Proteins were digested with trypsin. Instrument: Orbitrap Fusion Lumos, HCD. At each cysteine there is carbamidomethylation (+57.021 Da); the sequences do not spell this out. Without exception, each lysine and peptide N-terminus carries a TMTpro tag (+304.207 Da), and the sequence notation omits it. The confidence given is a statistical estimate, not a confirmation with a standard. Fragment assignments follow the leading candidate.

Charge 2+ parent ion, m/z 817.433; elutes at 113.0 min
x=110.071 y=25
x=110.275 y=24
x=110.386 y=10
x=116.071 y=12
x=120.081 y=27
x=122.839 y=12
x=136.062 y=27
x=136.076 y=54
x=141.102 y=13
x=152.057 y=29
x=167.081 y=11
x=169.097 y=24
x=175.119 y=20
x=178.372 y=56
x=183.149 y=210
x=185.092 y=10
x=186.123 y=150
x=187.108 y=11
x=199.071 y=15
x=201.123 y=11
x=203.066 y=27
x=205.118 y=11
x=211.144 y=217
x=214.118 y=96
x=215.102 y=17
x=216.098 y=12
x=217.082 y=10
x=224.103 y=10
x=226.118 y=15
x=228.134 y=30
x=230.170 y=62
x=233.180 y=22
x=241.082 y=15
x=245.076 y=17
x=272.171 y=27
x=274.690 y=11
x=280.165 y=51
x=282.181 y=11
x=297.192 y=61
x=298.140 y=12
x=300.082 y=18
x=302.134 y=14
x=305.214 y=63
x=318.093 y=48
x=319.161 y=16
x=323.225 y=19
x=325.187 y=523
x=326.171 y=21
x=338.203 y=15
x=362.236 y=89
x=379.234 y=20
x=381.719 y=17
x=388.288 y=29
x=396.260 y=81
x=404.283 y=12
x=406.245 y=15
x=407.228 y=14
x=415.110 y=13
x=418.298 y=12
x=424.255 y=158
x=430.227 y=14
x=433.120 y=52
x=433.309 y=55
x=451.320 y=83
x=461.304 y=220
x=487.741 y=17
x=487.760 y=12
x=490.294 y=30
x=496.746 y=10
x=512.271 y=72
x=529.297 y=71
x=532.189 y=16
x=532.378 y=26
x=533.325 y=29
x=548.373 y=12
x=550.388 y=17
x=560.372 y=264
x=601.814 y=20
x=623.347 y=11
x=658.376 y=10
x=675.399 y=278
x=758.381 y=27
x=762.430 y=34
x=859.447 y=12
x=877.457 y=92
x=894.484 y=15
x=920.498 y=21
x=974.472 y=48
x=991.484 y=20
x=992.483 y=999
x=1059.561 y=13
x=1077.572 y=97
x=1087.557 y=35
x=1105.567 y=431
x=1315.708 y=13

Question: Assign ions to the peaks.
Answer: 205.118 is y2, 319.161 is y3, 529.297 is y5, 362.236 is b1, 461.304 is b2, 560.372 is b3, 675.399 is b4, 762.430 is b5, 877.457 is b6, 992.483 is b7, 1105.567 is b8, 1315.708 is b10, 187.108 is y2-H2O, 302.134 is y3-NH3, 512.271 is y5-NH3, 859.447 is b6-H2O, 974.472 is b7-H2O, 1087.557 is b8-H2O, 433.309 is a2, 532.378 is a3, 1077.572 is a8, 183.149 is int(LP-CO), 186.123 is int(NV-CO), 203.066 is int(DS), 211.144 is int(LP), 214.118 is int(NV), 215.102 is int(VD), 228.134 is int(LN), 300.082 is int(DSD-H2O), 318.093 is int(DSD), 325.187 is int(PLN), 326.171 is int(DLP), 424.255 is int(PLNV), 433.120 is int(DSDD), 305.214 is intact tag

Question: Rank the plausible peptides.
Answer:
- GVVDSDDLPLNVS (confident, 99%)

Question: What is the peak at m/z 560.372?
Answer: The ion at m/z 560.372 is b3, corresponding to the first 3 residues (GVV), charge 1+.

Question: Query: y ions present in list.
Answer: y2, y3 and y5.